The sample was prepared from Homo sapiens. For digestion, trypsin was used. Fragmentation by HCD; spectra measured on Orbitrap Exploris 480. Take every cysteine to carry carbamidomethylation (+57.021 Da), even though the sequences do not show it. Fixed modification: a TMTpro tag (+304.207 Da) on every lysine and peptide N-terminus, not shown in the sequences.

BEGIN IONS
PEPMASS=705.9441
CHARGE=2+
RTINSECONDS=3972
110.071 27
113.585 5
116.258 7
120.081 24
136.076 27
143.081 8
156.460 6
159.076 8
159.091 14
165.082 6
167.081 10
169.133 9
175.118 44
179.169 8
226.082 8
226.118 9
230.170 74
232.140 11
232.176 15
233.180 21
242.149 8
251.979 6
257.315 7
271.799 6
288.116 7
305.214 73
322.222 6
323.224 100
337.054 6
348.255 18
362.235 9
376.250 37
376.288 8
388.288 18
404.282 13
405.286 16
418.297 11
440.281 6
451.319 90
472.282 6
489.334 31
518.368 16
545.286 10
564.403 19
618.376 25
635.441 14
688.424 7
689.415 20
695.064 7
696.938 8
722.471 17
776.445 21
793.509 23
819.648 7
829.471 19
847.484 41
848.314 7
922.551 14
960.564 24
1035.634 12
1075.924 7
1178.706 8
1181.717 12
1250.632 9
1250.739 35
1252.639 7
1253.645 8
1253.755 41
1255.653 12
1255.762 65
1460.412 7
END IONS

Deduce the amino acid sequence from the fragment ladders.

Precursor neutral mass is 1409.874 Da (m/z 705.9441, charge state 2+).

Take water plus a proton (19.018) as the start and read the y series from the C-terminus:
y1 451.319: +432.301 = K(+304.21)
y2 564.403: +113.084 = L/I
y3 635.441: +71.038 = A
y4 722.471: +87.030 = S
y5 793.509: +71.038 = A
y6 922.551: +129.042 = possibly E
y7 1035.634: +113.083 = L/I
From the final y ion to the whole peptide (MH+): 375.25 = A with the terminal +304.21

The b ladder begins at 1.007 (a proton) and is read from the N-terminus:
b1 376.250: +375.243 = A with the terminal +304.21
b2 489.334: +113.084 = L/I
b3 618.376: +129.042 = possibly E
b4 689.415: +71.039 = A
b5 776.445: +87.030 = S
b6 847.484: +71.039 = A
b7 960.564: +113.080 = L/I
Last b ion to MH+ minus water: 432.31 = K(+304.21)

Partial sequence: AL<129.042>ASALK. Any L could be I.

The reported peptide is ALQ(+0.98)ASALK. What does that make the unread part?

129.042 Da is Q(+0.98), whose residues add up to 129.043.
Its calculated mass is 1409.874 Da, and the precursor gives 1409.874.

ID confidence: 99%
Peak identities:
Q(+0.98)AS internal	288.116
cleaved tag	305.214
a1	348.255
b1	376.250
y1	451.319
b2	489.334
y2	564.403
b3	618.376
y3	635.441
b4	689.415
precursor-H2O²⁺	696.938
y4	722.471
b5	776.445
y5	793.509
b6-H2O	829.471
b6	847.484
y6	922.551
b7	960.564
y7	1035.634